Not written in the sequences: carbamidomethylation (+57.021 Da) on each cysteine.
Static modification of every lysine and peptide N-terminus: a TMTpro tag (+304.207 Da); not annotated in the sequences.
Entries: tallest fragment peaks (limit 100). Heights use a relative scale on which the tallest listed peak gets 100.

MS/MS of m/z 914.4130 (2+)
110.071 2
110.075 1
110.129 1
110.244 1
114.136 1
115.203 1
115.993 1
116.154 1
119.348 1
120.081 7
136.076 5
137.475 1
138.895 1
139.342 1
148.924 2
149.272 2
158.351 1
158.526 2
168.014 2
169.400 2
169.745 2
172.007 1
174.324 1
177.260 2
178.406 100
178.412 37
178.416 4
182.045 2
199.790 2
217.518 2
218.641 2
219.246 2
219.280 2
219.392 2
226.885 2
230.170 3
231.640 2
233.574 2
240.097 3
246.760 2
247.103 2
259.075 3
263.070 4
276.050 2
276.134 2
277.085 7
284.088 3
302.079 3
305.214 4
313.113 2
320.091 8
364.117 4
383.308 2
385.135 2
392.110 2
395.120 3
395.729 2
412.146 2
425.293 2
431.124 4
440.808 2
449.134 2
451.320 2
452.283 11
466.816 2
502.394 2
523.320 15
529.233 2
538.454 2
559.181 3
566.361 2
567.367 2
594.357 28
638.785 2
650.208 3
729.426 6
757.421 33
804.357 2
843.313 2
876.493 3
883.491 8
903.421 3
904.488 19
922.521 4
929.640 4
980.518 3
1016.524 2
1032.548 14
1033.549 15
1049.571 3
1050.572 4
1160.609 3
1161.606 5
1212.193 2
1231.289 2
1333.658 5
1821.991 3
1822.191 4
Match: FAAYFQQGDM[Oxidation]ESN
Match confidence: 0.99
Next best: none
Modified residues: oxidation on M10
Formula: C74[13C]7H115N17[15N]2O27S
Calculated monoisotopic mass: 1826.8106 Da
Matched intensity: 37%
Protein match: Glucose-6-phosphate isomerase (GPI, P06744)
Species: Homo sapiens
Observed mass: 1826.811 Da
Peptide ends: one end was not made by the enzyme
Assignments: 120.081 imm(F); 136.076 imm(Y); 305.214 intact tag; 320.091 internal GDM[Oxidation]; 364.117 internal M[Oxidation]ES; 392.110 internal DM[Oxidation]E; 449.134 internal GDM[Oxidation]E; 452.283 b1; 523.320 b2; 566.361 a3; 594.357 b3; 650.208 y6-H2O; 729.426 a4; 757.421 b4; 876.493 a5; 904.488 b5; 1032.548 b6; 1033.549 b6 M+1; 1160.609 b7

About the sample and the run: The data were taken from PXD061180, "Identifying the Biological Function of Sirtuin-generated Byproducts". Organism(s): Homo sapiens. Recorded for this sample: strain: HCT116; material: cell lysate; extract: soluble fraction after 48-58 °C heat gradient; multiplexed treatments: water control, O-acetyl-ADP-ribose, ADP-ribose, nicotinamide, NAD, AMP (1 mM each). The peptides result from digestion with trypsin. Fragment spectra were generated by HCD and measured on Orbitrap Fusion Lumos.